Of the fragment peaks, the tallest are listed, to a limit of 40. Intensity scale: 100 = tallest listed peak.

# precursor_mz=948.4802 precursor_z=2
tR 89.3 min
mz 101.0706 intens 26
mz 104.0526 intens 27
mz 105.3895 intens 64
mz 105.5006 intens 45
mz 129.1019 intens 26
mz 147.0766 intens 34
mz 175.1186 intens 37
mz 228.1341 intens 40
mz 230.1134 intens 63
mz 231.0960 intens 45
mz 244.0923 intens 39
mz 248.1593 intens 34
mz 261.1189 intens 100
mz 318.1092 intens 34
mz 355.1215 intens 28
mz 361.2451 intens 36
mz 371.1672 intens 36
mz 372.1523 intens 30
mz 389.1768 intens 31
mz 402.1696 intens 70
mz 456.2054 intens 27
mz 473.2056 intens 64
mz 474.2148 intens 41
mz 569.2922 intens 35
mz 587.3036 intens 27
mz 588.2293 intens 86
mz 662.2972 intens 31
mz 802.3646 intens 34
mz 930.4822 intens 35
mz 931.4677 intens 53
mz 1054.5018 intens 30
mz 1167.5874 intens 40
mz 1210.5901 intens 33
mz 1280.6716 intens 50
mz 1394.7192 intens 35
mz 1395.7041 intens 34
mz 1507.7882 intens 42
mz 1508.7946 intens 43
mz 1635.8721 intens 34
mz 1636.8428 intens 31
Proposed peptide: TETAALVAC[Carbamidomethyl]HILNLQNQ, 90%
PTMs: carbamidomethylation on C9; Monoisotopic mass: 1894.9571 Da; Mass error: -5.9 ppm; Intensity explained: 50%; Bonds covered: 11 of 16; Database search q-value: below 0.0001
Fragment matches: 147.0766: y1; 261.1189: y2; 389.1768: y3; 1210.5901: y10; 231.0960: b2; 474.2148: b5; 587.3036: b6; 1054.5018: b10; 1167.5874: b11; 1280.6716: b12; 1394.7192: b13; 1507.7882: b14; 1635.8721: b15; 244.0923: y2-NH3; 371.1672: y3-H2O; 372.1523: y3-NH3; 456.2054: b5-H2O; 569.2922: b6-H2O; 228.1341: int. LN; 101.0706: immonium Q; 1508.7946: b14 isotope

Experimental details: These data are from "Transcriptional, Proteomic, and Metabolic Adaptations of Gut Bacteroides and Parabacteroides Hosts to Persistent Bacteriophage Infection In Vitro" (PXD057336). The peptides result from digestion with trypsin. Instrument = Orbitrap Exploris 480; fragmentation = HCD.